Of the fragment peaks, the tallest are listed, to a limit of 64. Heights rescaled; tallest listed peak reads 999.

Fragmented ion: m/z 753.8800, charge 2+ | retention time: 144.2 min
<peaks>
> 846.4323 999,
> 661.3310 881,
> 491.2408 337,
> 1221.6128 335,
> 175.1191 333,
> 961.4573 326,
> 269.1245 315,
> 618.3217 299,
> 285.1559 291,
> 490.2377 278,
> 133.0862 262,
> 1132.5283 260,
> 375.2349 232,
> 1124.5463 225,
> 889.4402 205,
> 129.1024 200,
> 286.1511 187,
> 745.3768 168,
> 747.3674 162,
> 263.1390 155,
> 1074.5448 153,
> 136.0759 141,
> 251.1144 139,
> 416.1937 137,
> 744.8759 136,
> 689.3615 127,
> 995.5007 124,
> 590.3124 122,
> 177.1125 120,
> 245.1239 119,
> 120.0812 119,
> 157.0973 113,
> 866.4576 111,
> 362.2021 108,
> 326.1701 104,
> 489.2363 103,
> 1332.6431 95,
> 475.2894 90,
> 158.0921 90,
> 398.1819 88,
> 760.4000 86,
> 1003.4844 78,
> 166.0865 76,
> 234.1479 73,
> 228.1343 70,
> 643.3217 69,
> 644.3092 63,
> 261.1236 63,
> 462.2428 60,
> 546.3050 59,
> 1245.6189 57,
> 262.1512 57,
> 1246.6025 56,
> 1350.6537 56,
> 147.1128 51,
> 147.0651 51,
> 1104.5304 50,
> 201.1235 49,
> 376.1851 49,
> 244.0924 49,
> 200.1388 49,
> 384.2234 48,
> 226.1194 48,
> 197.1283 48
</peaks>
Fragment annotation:
mz,ion
175.1191,y1
262.1512,y2
375.2349,y3
618.3217,y5
747.3674,y6
846.4323,y7
961.4573,y8
1074.5448,y9
1221.6128,y10
689.3615,y11++
286.1511,b2
546.3050,b4
661.3310,b5
760.4000,b6
889.4402,b7
1003.4844,b8
1132.5283,b9
1245.6189,b10
1332.6431,b11
158.0921,y1-NH3
245.1239,y2-NH3
269.1245,b2-NH3
416.1937,b3-NH3
643.3217,b5-H2O
644.3092,b5-NH3
1104.5304,a9
744.8759,precursor-H2O++
201.1235,int. LS
244.0924,int. EN
376.1851,int. FLD
120.0812,imm F
745.3768,precursor-H2O++ isotope
Best candidate: ERFLDVENELSR, confident
PTMs: none
Calculated mass: 1505.7474 Da
Error: -1.3 ppm
Matched intensity: 62%
Bond coverage: 11 of 11
Protein: Centromere protein F (CENPF, P49454)
Position in protein: 1895-1906
Observed mass: 1505.745 Da
Order taken from the database: none

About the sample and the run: This sample is of Homo sapiens origin. Sample conditions: strain: HEK293T; material: cells; method: Q Exactive, data-dependent MS/MS. The proteins had been digested by trypsin. Precursors were fragmented using HCD.